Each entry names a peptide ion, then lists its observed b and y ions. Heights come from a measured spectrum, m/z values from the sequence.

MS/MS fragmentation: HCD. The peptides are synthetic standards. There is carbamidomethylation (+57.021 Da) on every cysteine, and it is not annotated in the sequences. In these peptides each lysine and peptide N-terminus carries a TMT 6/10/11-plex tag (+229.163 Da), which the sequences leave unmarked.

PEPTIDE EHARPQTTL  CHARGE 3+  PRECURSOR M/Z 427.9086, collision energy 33
[132.102, 569] y1
[233.150, 250] y2
[248.639, 200] b2^2
[284.158, 20] b3^2
[358.208, 20] y6^2
[359.213, 210] b1
[362.209, 300] b4^2
[410.735, 100] b5^2
[474.764, 999] b6^2
[496.272, 110] b2
[525.288, 649] b7^2
[567.309, 280] b3
[575.812, 420] b8^2
[715.410, 20] y6
[723.410, 20] b4
[786.447, 20] y7

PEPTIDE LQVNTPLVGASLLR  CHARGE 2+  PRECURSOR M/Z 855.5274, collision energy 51
[175.119, 729] y1
[288.203, 90] y2
[343.254, 929] b1
[401.287, 50] y3
[471.313, 999] b2
[488.319, 40] y4
[559.356, 30] y5
[570.381, 300] b3
[616.378, 70] y6
[620.375, 10] y12^2
[684.424, 460] b4
[715.446, 50] y7
[785.472, 270] b5
[828.530, 10] y8
[882.525, 10] b6
[925.583, 90] y9
[995.609, 50] b7
[1239.742, 10] y12

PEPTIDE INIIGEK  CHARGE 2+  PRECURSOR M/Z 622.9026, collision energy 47
[343.254, 470] b1
[376.276, 330] y1
[457.297, 999] b2
[505.318, 80] y2
[562.340, 350] y3
[570.381, 270] b3
[675.424, 160] y4
[683.465, 80] b4
[740.487, 40] b5
[788.508, 40] y5
[869.529, 20] b6
[902.551, 40] y6

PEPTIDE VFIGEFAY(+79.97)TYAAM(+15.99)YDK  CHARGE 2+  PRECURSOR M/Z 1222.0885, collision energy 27
[329.239, 549] b1
[376.276, 999] y1
[476.307, 390] b2
[491.303, 150] y2
[589.391, 599] b3
[646.413, 150] b4
[654.366, 170] y3
[775.455, 400] b5
[801.401, 150] y4
[872.439, 190] y5
[922.524, 260] b6
[943.476, 130] y6
[993.561, 220] b7
[1106.539, 110] y7
[1207.587, 190] y8
[1236.590, 130] b8
[1337.638, 60] b9
[1450.616, 90] y9
[1500.701, 90] b10
[1521.653, 130] y10
[1571.739, 150] b11
[1642.776, 100] b12
[1668.722, 120] y11
[1854.786, 180] y13
[1967.870, 90] y14

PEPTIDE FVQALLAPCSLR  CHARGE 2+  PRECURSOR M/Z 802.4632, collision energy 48
[175.119, 559] y1
[288.203, 90] y2
[375.235, 70] y3
[377.239, 999] b1
[476.307, 450] b2
[535.266, 20] y4
[604.366, 709] b3
[632.318, 160] y5
[675.403, 739] b4
[703.356, 110] y6
[788.487, 330] b5
[816.440, 70] y7
[901.571, 60] b6
[929.524, 30] y8
[972.608, 20] b7
[1000.561, 70] y9
[1128.619, 50] y10
[1227.688, 40] y11

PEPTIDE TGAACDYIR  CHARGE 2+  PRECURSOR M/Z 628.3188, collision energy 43
[175.119, 999] y1
[288.203, 110] y2
[331.218, 160] b1
[388.239, 130] b2
[451.266, 909] y3
[459.276, 420] b3
[530.314, 330] b4
[566.293, 50] y4
[690.344, 90] b5
[726.324, 40] y5
[797.361, 40] y6
[805.371, 819] b6
[868.398, 30] y7
[925.420, 100] y8
[968.435, 80] b7

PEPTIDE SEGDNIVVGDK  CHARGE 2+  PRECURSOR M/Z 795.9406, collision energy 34
[317.202, 140] b1
[376.276, 999] y1
[446.245, 220] b2
[491.303, 80] y2
[503.266, 40] b3
[548.324, 460] y3
[618.293, 490] b4
[647.393, 300] y4
[732.336, 230] b5
[746.461, 220] y5
[845.420, 250] b6
[859.545, 50] y6
[944.489, 230] b7
[973.588, 160] y7
[1043.557, 150] b8
[1088.615, 10] y8
[1100.578, 20] b9
[1145.636, 60] y9
[1215.605, 190] b10
[1274.679, 30] y10

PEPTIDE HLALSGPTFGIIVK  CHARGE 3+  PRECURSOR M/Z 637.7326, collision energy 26
[294.718, 30] y3^2
[332.721, 10] b4^2
[351.260, 10] y4^2
[367.229, 20] b1
[376.276, 360] y1
[404.748, 40] b6^2
[453.274, 30] b7^2
[475.344, 699] y2
[480.313, 20] b2
[503.798, 190] b8^2
[551.350, 60] b3
[552.355, 60] y8^2
[577.332, 90] b9^2
[580.866, 10] y9^2
[588.428, 729] y3
[605.843, 999] b10^2
[662.385, 370] b11^2
[664.434, 120] b4
[701.512, 120] y4
[718.927, 110] b12^2
[751.466, 80] b5
[758.534, 310] y5
[768.461, 10] b13^2
[808.488, 110] b6
[905.602, 50] y6
[1006.588, 50] b8
[1153.657, 10] b9
[1210.678, 80] b10
[1323.762, 30] b11

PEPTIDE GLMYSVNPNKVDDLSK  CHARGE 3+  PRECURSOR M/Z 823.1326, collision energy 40
[287.192, 636] b1
[376.276, 999] y1
[400.276, 802] b2
[463.308, 363] y2
[531.316, 893] b3
[576.392, 620] y3
[631.890, 45] y7^2
[691.419, 379] y4
[694.380, 590] b4
[737.438, 318] y9^2
[781.412, 741] b5
[781.942, 76] b10^2
[794.459, 91] y10^2
[806.446, 288] y5
[880.480, 288] b6
[887.509, 61] y12^2
[888.990, 91] b12^2
[905.514, 197] y6
[946.503, 182] b13^2
[994.523, 439] b7
[1091.576, 45] b8
[1205.619, 45] b9
[1473.868, 61] y9

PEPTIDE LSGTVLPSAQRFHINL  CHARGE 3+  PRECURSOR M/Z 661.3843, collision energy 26
[246.145, 372] y2
[359.229, 128] y3
[496.288, 93] y4
[588.355, 279] b4
[591.823, 952] y10^2
[643.356, 70] y5
[648.365, 151] y11^2
[670.398, 105] b11^2
[687.424, 999] b5
[743.933, 325] b12^2
[800.508, 802] b6
[812.462, 976] b13^2
[869.004, 488] b14^2
[1085.585, 70] y9
[1182.638, 604] y10

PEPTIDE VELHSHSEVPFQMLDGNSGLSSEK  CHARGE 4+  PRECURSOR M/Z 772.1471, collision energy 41
[329.239, 150] b1
[376.276, 999] y1
[458.281, 180] b2
[466.761, 120] b6^2
[505.318, 220] y2
[510.277, 170] b7^2
[571.365, 160] b3
[574.799, 779] b8^2
[592.350, 320] y3
[624.333, 749] b9^2
[672.859, 80] b10^2
[679.382, 599] y4
[708.424, 190] b4
[746.393, 100] b11^2
[792.466, 60] y5
[795.456, 190] b5
[810.423, 130] b12^2
[849.488, 130] y6
[932.515, 60] b6
[936.520, 90] y7
[1148.590, 160] b8
[1247.658, 140] b9

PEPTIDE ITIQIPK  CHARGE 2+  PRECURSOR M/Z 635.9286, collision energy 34
[343.254, 430] b1
[376.276, 70] y1
[444.302, 200] b2
[473.328, 999] y2
[557.386, 140] b3
[586.413, 120] y3
[685.445, 260] b4
[714.471, 80] y4
[798.529, 200] b5
[827.555, 40] y5
[928.603, 120] y6